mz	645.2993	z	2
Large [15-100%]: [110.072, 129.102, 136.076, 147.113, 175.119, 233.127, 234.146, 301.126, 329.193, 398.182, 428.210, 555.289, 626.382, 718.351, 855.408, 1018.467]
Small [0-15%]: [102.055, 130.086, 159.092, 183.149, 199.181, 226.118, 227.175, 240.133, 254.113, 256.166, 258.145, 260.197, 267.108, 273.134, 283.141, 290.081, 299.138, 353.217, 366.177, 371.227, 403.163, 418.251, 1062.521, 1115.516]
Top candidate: SSPYHYPEGPR (prob. 99%)
Elemental formula: C58H80N16O18 | Monoisotopic mass: 1288.5836 Da | Explained intensity: 51% | Bond coverage: 7 of 10 | Source protein: Cytochrome c oxidase subunit 8, mitochondrial (cox-15, Q1K528)
Assigned peaks:
102.06,imm(E)
110.07,imm(H)
136.08,imm(Y)
175.12,y1
254.11,b3-18
329.19,y3
398.18,internal PYH
428.21,y7^2
555.29,y5
718.35,y6
855.41,y7
1018.47,y8
1115.52,y9

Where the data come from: The sample under study is from Neurospora crassa. Experimental condition: strain: FGSC 2489; genotype: wild type; medium: Vogel's salts, pre-grown on 2% sucrose; treatment: glucomannodextrins; dose: 2 mM; time: 2 minute. Peptides were generated by digestion with trypsin. The mass spectrometer used for acquisition was Q Exactive.